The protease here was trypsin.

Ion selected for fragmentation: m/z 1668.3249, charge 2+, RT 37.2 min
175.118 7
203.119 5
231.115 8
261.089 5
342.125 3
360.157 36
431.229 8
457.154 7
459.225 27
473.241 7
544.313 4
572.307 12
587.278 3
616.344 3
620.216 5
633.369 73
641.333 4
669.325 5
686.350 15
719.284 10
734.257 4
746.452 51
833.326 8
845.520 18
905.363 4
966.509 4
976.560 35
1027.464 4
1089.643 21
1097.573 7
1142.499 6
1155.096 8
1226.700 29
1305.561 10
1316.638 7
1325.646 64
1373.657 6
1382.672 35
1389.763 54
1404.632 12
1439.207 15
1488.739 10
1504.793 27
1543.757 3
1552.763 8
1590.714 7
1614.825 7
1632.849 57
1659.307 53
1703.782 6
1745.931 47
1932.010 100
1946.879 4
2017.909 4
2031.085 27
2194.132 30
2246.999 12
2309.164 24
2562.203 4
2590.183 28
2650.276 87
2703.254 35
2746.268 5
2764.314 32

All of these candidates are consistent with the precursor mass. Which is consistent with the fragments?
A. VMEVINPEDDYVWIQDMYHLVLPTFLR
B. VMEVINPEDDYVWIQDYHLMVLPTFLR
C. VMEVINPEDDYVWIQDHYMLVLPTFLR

B, i.e. VMEVINPEDDYVWIQDYHLMVLPTFLR.

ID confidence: very strong, 99%
Assigned peaks:
  175.118 y1
  633.369 y5
  746.452 y6
  845.520 y7
  976.560 y8
  1089.643 y9
  1226.700 y10
  1389.763 y11
  1504.793 y12
  1632.849 y13
  1745.931 y14
  1932.010 y15
  966.509 y15 2+
  2031.085 y16
  2194.132 y17
  1097.573 y17 2+
  2309.164 y18
  1155.096 y18 2+
  2650.276 y21
  1325.646 y21 2+
  2764.314 y22
  1382.672 y22 2+
  1439.207 y23 2+
  1488.739 y24 2+
  231.115 b2
  360.157 b3
  459.225 b4
  572.307 b5
  686.350 b6
  1027.464 b9
  1142.499 b10
  1305.561 b11
  1404.632 b12
  1590.714 b13
  1703.782 b14
  1946.879 b16
  2246.999 b18
  2590.183 b21
  2703.254 b22
  616.344 y5-NH3
  1614.825 y13-H2O
  1316.638 y21-H2O 2+
  1373.657 y22-H2O 2+
  669.325 b6-NH3
  203.119 a2
  431.229 a4
  544.313 a5
  2562.203 a21
  1659.307 precursor-H2O 2+
  261.089 internal ME
  457.154 internal PEDD
  473.241 internal MEVI
  620.216 internal PEDDY
  719.284 internal PEDDYV